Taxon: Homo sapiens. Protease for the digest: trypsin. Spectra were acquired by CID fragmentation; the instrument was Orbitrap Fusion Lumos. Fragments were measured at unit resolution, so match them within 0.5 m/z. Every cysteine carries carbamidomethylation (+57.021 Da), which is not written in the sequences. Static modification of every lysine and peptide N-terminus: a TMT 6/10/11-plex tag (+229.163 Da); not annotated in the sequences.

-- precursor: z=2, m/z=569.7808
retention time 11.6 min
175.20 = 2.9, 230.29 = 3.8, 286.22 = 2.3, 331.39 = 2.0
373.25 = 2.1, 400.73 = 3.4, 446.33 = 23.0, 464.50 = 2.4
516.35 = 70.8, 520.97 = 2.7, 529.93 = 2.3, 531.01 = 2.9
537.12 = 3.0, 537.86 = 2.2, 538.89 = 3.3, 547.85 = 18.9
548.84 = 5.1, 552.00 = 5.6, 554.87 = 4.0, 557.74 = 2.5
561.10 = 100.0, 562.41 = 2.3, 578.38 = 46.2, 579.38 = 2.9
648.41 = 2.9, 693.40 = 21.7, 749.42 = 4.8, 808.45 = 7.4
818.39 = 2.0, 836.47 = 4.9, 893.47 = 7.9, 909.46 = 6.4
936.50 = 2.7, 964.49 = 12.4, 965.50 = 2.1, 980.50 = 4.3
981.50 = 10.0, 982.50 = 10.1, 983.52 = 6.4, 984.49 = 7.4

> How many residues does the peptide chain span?
The peptide is 9 residues long.

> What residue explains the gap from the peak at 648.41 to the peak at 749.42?
The gap is 101.01, which matches threonine (T), residue mass 101.05.

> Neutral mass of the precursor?
Multiplying (m/z − 1.00728) by 2 gives a neutral mass of 1137.547 Da.

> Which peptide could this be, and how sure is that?
TDDSTSGAR
Match confidence: 99%

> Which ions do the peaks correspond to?
precursor-H2O++ at 561.10 | y6 at 578.38 | b2 at 446.33 | y7 at 693.40 | b8 at 964.49 | b7 at 893.47 | b6 at 836.47 | b5 at 749.42 | y6 M+1 at 579.38 | y1 at 175.20 | b4 at 648.41 | a8 at 936.50 | y3-NH3 at 286.22 | b8 M+1 at 965.50 | y4-NH3 at 373.25 | b6-H2O at 818.39 | b1 at 331.39

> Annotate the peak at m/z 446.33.
m/z: 446.33 | Ion: b2 | Description: the first 2 residues (TD), charge 1+

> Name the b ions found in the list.
b1, b2, b4, b5, b6, b7 and b8.

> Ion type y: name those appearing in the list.
y1, y6 and y7.